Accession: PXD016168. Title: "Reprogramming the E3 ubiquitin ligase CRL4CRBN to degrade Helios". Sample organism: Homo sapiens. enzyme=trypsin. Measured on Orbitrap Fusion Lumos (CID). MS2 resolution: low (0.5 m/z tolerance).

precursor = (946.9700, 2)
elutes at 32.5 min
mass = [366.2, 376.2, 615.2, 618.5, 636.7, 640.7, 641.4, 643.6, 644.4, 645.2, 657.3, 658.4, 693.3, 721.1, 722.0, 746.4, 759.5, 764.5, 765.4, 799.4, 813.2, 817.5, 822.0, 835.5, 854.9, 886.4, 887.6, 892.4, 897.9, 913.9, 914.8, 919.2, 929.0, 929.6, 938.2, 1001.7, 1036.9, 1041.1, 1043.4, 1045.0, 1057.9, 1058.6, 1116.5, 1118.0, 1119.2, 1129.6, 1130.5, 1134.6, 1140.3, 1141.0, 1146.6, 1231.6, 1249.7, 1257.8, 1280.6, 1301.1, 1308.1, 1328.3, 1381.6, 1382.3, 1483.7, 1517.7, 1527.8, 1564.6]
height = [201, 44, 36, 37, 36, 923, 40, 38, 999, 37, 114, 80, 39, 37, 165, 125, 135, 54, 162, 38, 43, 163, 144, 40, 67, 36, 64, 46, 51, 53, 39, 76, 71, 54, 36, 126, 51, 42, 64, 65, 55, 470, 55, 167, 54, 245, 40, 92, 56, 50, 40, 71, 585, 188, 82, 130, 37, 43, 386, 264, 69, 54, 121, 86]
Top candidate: SYLSGGAGAAGGGGADPGNK[TMT6plex] - high, 99%
Modified residues: a TMT 6/10/11-plex tag on K20
Theoretical neutral mass: 1891.9227 Da
Mass error: +1.4 ppm
Intensity explained: 51%
Source protein: Transcriptional repressor protein YY1 (YY1, P25490)
Residues: 184-203
Protein's organism: Homo sapiens
Precursor neutral mass: 1891.925 Da
Stretches of unproven order: S1-Y2, G5-A7, G8-A9, G14-A15, P17-N19
Peak assignments: 376.2 = y1 | 644.4 = y4 | 759.5 = y5 | 887.6 = y7 | 1001.7 = y9 | 1058.6 = y10 | 1129.6 = y11 | 1257.8 = y13 | 722.0 = y16++ | 765.4 = y17++ | 822.0 = y18++ | 764.5 = b9 | 835.5 = b10 | 892.4 = b11 | 1134.6 = b15 | 1249.7 = b16 | 1517.7 = b19 | 618.5 = b7-H2O | 746.4 = b9-H2O | 817.5 = b10-H2O | 1116.5 = b15-H2O | 1231.6 = b16-H2O | 1130.5 = y11 M+1